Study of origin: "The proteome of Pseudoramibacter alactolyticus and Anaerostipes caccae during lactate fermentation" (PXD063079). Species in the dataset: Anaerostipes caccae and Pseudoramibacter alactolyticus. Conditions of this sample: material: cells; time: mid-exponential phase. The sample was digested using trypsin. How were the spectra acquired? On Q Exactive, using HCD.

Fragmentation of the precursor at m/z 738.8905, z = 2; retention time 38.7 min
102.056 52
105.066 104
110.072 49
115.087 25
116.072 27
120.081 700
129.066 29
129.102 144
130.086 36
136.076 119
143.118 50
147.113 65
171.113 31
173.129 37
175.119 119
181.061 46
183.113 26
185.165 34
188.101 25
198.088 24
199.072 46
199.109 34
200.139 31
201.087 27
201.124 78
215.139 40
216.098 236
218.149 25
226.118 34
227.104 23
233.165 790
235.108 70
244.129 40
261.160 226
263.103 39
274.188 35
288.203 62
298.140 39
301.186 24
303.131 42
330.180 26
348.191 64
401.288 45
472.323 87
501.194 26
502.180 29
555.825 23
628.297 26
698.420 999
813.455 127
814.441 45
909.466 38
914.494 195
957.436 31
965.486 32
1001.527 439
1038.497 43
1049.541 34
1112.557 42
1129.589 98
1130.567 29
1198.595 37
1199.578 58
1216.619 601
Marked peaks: imm. E at 102.06, imm. F at 120.08, int. IS-CO at 173.13, y1 at 175.12, int. IS-H2O at 183.11, int. SQ-CO at 188.10, int. SQ-H2O at 198.09, int. PE-CO at 199.11, int. EA at 201.09, int. IS at 201.12, int. SQ at 216.10, int. PE at 227.10, a2 at 233.17, b2 at 261.16, y2 at 288.20, int. PEA at 298.14, int. SQS at 303.13, b3-H2O at 330.18, b3 at 348.19, y3 at 401.29, y4 at 472.32, y6 at 698.42, y7 at 813.46, y8 at 914.49, y9 at 1001.53, y10-NH3 at 1112.56, y10 at 1129.59, y11 at 1216.62
Sequence: FISQSTDPEALLR
How sure: 0.99
Mods: none; Monoisotopic mass: 1475.7620 Da; Precursor mass error: +3.0 ppm; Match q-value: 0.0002; Order taken from the database: F1-I2, P8-E9